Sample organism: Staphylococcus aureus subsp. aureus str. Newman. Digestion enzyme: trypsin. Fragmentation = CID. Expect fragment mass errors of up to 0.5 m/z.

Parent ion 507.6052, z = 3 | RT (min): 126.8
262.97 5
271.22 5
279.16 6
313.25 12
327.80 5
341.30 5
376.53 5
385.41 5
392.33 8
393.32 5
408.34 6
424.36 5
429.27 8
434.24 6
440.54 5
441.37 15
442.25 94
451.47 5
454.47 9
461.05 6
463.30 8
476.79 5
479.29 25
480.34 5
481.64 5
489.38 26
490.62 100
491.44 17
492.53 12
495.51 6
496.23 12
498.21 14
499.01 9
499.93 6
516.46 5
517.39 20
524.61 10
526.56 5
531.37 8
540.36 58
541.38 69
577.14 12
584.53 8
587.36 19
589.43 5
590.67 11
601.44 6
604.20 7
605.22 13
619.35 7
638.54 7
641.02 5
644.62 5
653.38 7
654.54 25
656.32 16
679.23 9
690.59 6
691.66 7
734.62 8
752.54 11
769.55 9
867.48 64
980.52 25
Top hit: unassigned